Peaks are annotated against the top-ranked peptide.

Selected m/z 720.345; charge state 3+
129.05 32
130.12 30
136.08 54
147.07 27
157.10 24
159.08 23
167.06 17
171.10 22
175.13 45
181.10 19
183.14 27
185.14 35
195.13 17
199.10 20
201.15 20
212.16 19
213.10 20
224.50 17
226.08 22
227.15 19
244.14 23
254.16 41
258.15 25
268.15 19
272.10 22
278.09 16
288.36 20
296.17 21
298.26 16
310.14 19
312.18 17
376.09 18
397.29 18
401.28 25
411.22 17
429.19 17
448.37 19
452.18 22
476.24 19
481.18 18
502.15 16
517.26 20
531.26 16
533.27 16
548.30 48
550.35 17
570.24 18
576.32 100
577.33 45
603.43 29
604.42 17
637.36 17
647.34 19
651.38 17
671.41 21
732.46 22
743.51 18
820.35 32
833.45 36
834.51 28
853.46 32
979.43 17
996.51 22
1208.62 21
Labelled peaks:
* 175.13 = y1 +R
* 288.36 = y2 +L
* 401.28 = y3 +I
* 201.15 = y3++
* 603.43 = y5 +SD
* 732.46 = y6 +E
* 833.45 = y7 +T
* 996.51 = y8 +Y
* 1208.62 = y10 +PD
* 254.16 = b2 +RP
* 448.37 = b4 +PP
* 576.32 = b5 +Q
* 157.10 = y1-H2O
* 853.46 = b8-H3PO4
* 533.27 = b10-H3PO4++
* 129.05 = a1
* 226.08 = a2
* 476.24 = b8++ or b9-H3PO4++
* 136.08 = imm. Y
* 577.33 = b5 iso1
Interpretation: RPPPQPPT(ph)PDYTESDILR
How sure: very strong
PTMs: phosphorylation on T8
Elemental formula: C92H144N25O33P
Cleavages seen: 11 of 17
Source protein: SH2 domain-containing adapter protein D (Shd, O88834)
Taxon: Mus musculus
Measured neutral mass: 2158.013 Da
Order taken from the database: R1-P2, P6-T8, P9-D10, S14-D15

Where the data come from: Species: Mus musculus. Measured on Orbitrap Fusion Lumos. MS2 resolution: low (0.5 m/z tolerance).